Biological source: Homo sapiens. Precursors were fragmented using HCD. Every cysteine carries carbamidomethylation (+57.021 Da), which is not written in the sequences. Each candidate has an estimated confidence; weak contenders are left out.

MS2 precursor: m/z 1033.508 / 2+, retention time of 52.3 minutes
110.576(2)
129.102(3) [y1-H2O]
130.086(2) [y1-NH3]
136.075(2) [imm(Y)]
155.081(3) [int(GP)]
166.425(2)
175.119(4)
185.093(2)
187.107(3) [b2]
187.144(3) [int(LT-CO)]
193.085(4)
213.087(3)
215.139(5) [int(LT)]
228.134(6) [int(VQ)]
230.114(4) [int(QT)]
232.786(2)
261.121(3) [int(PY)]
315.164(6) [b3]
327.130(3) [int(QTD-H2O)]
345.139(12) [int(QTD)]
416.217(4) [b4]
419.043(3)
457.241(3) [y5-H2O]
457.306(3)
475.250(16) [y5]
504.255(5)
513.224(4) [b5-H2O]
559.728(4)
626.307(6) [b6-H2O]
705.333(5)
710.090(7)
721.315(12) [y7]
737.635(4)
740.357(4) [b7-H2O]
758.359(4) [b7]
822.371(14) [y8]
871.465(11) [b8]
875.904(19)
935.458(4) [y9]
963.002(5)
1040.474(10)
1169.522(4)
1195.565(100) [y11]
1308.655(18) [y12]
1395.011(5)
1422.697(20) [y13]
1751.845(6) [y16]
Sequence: SVQTDINLPYLTMDSSGPK (confidence 99%)
Modifications: none
Chemical formula: C89H144N22O32S
Monoisotopic mass: 2065.0038 Da
Organism: Homo sapiens
Measured neutral mass: 2065.001 Da
Order not fixed by the main ion series: S1-V2, D5-I6, P9-Y10, M13-D14, S15-K19